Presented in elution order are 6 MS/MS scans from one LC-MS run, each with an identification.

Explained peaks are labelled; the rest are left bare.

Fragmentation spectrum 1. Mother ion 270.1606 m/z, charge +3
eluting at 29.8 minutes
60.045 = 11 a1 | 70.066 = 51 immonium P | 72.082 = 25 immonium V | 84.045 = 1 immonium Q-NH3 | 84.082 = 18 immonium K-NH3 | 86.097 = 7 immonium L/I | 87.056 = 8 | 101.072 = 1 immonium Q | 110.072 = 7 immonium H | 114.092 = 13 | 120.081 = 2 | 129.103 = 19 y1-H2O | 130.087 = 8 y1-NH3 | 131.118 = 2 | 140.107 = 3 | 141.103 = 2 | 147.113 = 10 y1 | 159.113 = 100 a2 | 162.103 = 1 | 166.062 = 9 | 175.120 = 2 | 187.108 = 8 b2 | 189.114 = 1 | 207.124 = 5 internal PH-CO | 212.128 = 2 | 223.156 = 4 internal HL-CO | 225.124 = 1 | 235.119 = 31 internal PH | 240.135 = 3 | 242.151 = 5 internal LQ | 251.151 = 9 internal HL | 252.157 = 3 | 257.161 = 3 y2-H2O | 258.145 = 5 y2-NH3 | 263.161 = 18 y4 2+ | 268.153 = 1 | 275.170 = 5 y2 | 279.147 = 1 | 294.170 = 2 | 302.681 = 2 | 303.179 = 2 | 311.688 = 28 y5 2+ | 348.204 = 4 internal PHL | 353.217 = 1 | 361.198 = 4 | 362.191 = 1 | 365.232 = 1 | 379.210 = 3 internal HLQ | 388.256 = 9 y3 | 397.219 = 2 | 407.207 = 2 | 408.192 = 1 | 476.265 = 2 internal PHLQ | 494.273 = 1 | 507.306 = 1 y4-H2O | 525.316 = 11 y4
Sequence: SVPHLQK
Estimated confidence: secure
Other candidates: n/a
Molecular formula: C36H61N11O10 | Theoretical neutral mass: 807.4603 Da | Intensity explained: 85% | Backbone bonds with an ion: 5 of 6

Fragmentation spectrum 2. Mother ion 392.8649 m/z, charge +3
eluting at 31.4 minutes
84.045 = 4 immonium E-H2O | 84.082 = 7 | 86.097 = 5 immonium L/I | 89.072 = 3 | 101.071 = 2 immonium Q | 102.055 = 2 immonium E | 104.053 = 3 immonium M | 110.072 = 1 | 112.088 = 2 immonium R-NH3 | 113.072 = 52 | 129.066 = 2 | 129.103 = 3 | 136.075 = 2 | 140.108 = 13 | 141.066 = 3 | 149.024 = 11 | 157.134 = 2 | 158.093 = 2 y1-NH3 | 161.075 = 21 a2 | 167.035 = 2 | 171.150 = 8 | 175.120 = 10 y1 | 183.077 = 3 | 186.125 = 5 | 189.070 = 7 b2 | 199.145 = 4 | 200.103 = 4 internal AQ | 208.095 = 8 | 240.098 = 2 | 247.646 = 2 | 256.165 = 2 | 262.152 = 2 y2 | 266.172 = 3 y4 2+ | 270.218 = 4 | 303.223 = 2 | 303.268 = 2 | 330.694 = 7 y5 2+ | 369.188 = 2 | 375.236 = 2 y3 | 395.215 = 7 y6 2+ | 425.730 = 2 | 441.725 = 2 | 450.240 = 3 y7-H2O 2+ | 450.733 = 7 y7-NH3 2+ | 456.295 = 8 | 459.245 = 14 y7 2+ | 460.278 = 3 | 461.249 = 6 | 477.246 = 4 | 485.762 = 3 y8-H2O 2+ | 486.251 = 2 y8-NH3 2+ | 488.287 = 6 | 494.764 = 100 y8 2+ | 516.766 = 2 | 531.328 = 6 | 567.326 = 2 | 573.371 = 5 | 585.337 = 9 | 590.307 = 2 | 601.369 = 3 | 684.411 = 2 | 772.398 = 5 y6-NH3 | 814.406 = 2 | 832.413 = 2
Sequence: GMAQEERLSR
Estimated confidence: secure
Other candidates: n/a
Molecular formula: C46H81N17O17S | Theoretical neutral mass: 1175.5717 Da | Intensity explained: 51% | Backbone bonds with an ion: 8 of 9 | Protein: ATP-dependent RNA helicase DDX39A (DDX39A, O00148) | Taxon: Homo sapiens

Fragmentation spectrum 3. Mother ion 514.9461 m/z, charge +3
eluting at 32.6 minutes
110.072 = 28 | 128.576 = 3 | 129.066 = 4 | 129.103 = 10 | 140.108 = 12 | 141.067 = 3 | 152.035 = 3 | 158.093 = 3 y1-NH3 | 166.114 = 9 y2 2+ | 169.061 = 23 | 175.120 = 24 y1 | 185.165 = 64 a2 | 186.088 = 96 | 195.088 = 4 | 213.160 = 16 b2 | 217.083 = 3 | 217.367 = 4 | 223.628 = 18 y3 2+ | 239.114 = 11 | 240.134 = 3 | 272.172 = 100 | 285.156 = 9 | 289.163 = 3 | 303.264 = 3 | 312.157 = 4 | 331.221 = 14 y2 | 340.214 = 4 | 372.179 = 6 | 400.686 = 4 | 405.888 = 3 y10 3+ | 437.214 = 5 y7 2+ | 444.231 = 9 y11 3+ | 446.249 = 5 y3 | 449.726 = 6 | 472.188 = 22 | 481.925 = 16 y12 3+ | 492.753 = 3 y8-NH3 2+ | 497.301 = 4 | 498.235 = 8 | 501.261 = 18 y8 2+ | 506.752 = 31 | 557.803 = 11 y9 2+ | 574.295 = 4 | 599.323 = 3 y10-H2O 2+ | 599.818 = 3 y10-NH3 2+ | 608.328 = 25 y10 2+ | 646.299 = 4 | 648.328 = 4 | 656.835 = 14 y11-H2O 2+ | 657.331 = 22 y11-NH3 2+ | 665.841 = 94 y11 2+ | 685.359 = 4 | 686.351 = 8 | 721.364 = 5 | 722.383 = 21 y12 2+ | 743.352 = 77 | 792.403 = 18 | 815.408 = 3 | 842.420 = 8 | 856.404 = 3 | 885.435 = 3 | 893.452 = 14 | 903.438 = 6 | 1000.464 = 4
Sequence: VIDTIKTNPDDRR
Estimated confidence: secure
Other candidates: n/a
Molecular formula: C64H111N21O23 | Theoretical neutral mass: 1541.8162 Da | Intensity explained: 41% | Backbone bonds with an ion: 9 of 12 | Protein: Thymidylate synthase (TYMS, P04818) | Taxon: Homo sapiens
Likely co-fragmented peptide: HTAFIGDRN (2+, m/z 515.76): b2 239.114, y2 289.163, y5 574.295, y6 721.364, y7 792.403, y8 893.452

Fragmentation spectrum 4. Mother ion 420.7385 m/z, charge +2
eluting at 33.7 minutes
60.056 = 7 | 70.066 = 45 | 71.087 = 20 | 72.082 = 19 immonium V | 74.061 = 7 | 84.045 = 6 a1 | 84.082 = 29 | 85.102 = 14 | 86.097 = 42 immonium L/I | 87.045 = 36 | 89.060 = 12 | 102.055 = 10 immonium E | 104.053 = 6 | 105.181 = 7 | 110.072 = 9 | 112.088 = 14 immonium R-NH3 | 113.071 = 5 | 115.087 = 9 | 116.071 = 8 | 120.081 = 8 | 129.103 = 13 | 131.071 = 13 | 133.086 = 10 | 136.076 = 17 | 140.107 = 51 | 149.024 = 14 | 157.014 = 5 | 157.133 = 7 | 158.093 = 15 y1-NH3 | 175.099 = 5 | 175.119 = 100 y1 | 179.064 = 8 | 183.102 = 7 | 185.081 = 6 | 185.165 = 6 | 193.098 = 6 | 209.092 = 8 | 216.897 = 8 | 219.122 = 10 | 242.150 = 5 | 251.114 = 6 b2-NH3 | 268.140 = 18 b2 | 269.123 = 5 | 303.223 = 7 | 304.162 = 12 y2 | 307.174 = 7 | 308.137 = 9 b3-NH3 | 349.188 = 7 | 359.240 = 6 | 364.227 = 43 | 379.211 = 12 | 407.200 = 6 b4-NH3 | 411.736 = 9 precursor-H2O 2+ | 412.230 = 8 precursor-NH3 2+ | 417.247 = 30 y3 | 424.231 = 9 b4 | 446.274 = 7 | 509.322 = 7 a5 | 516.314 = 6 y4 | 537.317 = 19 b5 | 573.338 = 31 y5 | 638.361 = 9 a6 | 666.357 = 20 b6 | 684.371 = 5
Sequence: (pyro)-QRGVLER
Estimated confidence: secure
Other candidates: n/a
Molecular formula: C35H61N13O11 | Theoretical neutral mass: 839.4613 Da | Intensity explained: 44% | Backbone bonds with an ion: 5 of 6 | Protein: Synaptosomal-associated protein 29 (SNAP29, O95721) | Taxon: Homo sapiens

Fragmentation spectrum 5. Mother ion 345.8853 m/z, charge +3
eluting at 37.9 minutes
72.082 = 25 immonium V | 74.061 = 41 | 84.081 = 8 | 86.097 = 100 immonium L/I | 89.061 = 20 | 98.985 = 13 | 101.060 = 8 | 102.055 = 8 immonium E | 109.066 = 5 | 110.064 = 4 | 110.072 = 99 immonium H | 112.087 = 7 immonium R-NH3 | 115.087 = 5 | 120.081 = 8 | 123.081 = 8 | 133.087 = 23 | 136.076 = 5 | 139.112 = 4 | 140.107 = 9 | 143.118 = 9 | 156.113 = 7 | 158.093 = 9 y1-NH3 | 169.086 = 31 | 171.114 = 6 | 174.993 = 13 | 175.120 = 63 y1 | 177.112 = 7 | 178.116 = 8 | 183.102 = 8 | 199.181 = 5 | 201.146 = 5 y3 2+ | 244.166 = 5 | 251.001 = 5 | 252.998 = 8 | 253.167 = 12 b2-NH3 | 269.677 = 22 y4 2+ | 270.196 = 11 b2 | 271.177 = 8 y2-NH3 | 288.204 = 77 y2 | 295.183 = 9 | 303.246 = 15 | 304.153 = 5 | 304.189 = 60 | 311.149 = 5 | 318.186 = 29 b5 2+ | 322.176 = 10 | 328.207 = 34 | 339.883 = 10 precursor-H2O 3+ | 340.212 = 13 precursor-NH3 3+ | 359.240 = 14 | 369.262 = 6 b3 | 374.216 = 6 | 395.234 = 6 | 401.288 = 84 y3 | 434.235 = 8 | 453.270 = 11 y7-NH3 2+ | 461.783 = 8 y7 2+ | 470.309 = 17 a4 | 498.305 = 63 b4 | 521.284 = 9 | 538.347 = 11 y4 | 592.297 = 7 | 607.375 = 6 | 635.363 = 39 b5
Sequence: IRVEHIIR
Estimated confidence: secure
Other candidates: n/a
Molecular formula: C46H82N16O11 | Theoretical neutral mass: 1034.6349 Da | Intensity explained: 61% | Backbone bonds with an ion: 7 of 7 | Protein: IST1 homolog (IST1, P53990) | Taxon: Homo sapiens

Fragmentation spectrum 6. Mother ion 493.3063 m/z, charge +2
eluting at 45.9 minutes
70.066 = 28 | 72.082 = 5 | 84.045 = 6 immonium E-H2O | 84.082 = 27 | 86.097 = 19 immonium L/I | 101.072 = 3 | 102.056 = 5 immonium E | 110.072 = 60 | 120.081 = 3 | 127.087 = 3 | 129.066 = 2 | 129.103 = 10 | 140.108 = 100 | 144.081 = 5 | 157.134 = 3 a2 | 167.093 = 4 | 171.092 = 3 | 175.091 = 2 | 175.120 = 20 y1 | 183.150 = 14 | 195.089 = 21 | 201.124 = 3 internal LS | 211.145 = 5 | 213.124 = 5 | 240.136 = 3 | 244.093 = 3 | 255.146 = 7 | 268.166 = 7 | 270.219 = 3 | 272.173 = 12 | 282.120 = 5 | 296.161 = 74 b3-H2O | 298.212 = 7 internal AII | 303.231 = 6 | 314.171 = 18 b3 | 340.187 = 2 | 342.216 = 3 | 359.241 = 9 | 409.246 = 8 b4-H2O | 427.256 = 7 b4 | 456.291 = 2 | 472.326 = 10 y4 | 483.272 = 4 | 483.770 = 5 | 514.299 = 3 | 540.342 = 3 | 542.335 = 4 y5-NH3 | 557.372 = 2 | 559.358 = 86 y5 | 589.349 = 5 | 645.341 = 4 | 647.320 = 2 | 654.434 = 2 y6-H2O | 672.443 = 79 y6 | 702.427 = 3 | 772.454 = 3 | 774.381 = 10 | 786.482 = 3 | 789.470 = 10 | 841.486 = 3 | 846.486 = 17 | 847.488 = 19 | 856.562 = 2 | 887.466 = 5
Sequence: IAELSAIIR
Estimated confidence: probable
Other candidates: n/a
Molecular formula: C44H80N12O13 | Theoretical neutral mass: 984.5968 Da | Intensity explained: 43% | Backbone bonds with an ion: 4 of 8 | Protein: Janus kinase and microtubule-interacting protein 3 (JAKMIP3, Q5VZ66) | Taxon: Homo sapiens
Likely co-fragmented peptide: HGSLGFLPR (2+, m/z 492.27): b2 195.089, y2 272.173, b3 282.120, y5 589.349, y6 702.427, y7 789.470, y8 846.486

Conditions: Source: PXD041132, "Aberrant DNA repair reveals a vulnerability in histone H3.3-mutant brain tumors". Organism: Homo sapiens. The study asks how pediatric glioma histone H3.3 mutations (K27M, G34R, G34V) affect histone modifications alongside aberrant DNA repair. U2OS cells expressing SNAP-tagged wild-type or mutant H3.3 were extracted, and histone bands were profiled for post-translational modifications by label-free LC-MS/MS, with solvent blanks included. Conditions of this sample: strain: U2OS; material: cells (histone gel bands from total extract). Proteins were proteolysed with trypsin. Acquired on Q Exactive HF with HCD.